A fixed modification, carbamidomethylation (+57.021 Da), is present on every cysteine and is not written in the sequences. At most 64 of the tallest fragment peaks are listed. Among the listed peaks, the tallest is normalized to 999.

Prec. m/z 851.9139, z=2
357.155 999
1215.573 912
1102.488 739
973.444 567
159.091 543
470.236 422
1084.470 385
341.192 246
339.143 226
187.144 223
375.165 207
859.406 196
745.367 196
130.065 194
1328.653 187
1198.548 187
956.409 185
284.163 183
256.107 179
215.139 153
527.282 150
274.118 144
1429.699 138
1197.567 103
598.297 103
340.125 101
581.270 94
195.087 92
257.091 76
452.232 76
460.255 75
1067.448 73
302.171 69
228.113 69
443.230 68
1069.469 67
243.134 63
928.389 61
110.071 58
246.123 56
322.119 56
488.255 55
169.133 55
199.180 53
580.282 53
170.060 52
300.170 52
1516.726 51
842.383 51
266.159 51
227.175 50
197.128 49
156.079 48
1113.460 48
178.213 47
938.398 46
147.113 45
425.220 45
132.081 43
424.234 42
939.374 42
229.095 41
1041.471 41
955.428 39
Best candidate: WSTIIENNFQEGHK
Assignment confidence: 99%
Mass error: +1.3 ppm; Bonds covered: 12 of 13; Observed mass: 1701.813 Da; Order not fixed by the main ion series: G12-H13
Interpreted peaks: {"immonium H": 110.071, "y1": 147.113, "immonium W": 159.091, "internal-TI-CO": 187.144, "internal-GH": 195.087, "internal-TI-H2O": 197.128, "internal-II-CO": 199.180, "internal-TI": 215.139, "internal-II": 227.175, "internal-NN": 229.095, "internal-IE": 243.134, "a2": 246.123, "b2-H2O": 256.107, "y2-H2O": 266.159, "b2": 274.118, "internal-STI-H2O": 284.163, "internal-STI": 302.171, "y3": 341.192, "b3-H2O": 357.155, "b3": 375.165, "y4-H2O": 452.232, "a4": 460.255, "y4": 470.236, "b4": 488.255, "y5-H2O": 580.282, "y5-NH3": 581.270, "y5": 598.297, "y6": 745.367, "y7-NH3": 842.383, "y7": 859.406, "y8-H2O": 955.428, "y8-NH3": 956.409, "y8": 973.444, "y9-H2O": 1084.470, "y9": 1102.488, "y10-H2O": 1197.567, "y10-NH3": 1198.548, "y10": 1215.573, "y11": 1328.653, "y12": 1429.699, "y13": 1516.726}

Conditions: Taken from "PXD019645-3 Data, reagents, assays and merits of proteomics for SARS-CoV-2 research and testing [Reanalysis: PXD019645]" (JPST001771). Enzyme: trypsin. The experiment used Orbitrap Fusion Lumos as its mass spectrometer.